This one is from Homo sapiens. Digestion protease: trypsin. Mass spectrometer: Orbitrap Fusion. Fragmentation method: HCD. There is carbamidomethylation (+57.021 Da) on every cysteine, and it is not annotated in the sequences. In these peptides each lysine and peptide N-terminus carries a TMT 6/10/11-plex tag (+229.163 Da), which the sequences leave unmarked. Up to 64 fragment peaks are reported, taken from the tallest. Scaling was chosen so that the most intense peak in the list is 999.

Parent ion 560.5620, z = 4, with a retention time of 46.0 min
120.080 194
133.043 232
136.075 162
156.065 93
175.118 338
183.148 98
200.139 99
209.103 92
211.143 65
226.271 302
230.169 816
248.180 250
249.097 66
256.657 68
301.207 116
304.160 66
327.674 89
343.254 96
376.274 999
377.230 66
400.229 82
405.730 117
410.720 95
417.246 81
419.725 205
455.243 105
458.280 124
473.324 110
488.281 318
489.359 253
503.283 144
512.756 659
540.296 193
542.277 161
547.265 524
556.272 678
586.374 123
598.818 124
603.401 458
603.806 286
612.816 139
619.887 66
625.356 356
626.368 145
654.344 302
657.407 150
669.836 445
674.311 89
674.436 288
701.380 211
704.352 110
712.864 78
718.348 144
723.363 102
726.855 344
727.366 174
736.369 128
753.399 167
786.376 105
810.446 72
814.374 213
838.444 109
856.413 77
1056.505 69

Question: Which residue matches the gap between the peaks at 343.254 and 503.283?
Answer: Between the peaks lies a gap of 160.029, matching cysteine (C) with carbamidomethylation, for which the residue mass is 160.031.

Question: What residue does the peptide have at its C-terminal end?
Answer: Lysine, symbol K.

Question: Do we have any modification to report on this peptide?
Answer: No modification to report.

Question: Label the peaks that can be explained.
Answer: 376.274 (y1) | 230.169 (whole tag) | 556.272 (b8++) | 512.756 (b7++) | 547.265 (b8-H2O++) | 603.401 (y3) | 669.836 (b10++) | 726.855 (b11++) | 674.436 (y4) | 603.806 (b9-H2O++) | 489.359 (y2) | 133.043 (immonium C(cam)) | 701.380 (b4) | 419.725 (b5++) | 657.407 (y4-NH3) | 503.283 (b2) | 718.348 (b11-NH3++) | 612.816 (b9++) | 586.374 (y3-NH3) | 838.444 (b5) | 455.243 (b6++) | 343.254 (b1) | 410.720 (b5-H2O++) | 209.103 (internal HA) | 810.446 (a5)

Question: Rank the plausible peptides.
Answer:
1. LCPTHADSLNNLANIK [confident, 99%]

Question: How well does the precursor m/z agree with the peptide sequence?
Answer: Using the theoretical m/z of 560.5622, one obtains an error of -0.3 ppm.